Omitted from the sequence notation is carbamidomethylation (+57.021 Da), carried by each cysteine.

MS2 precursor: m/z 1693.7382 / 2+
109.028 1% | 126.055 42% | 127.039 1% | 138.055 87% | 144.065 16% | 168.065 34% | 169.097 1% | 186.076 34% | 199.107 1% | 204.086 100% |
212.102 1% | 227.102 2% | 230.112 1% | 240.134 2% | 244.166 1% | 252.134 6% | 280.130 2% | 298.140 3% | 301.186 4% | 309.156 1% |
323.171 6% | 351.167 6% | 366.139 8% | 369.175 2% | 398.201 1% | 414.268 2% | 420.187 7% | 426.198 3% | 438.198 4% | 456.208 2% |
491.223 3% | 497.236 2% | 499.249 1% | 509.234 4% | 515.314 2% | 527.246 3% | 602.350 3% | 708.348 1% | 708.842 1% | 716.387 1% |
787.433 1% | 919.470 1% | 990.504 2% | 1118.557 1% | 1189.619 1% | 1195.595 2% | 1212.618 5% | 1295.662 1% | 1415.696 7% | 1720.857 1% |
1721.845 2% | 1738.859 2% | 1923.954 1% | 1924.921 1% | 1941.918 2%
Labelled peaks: 244.17 y2 +PK; 301.19 y3 +G; 414.27 y4 +L; 515.31 y5 +T; 602.35 y6 +S; 716.39 y7 +N; 787.43 y8 +A; 1212.62 y12; 227.10 b2 +EP; 298.14 b3 +A; 369.18 b4 +A; 456.21 b5 +S; 527.25 b6 +A; 1195.60 y12-NH3; 280.13 b3-H2O; 351.17 b4-H2O; 438.20 b5-H2O; 509.23 b6-H2O; 199.11 a2; 499.25 a6; 138.06 HexNAc fragment; 144.07 HexNAc fragment; 168.07 HexNAc-2H2O; 186.08 HexNAc-H2O; 204.09 HexNAc; 366.14 HexHexNAc; 1738.86 Y0; 1941.92 Y1; 169.10 int(PA); 212.10 int(AAS-H2O); 230.11 int(AAS); 240.13 int(PAA); 398.20 int(PAASA); 426.20 int(PEAQ); 497.24 int(PEAQA)
First choice: EPAASAPEAQANSTLGPK, glycosylated (about 1648 Da of glycan, composition uncertain)
Confidence: 0.90

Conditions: Taxon: Mus musculus. Sample details: material: pancreas. The peptides result from digestion with trypsin. Analysis was carried out on LTQ Orbitrap Velos.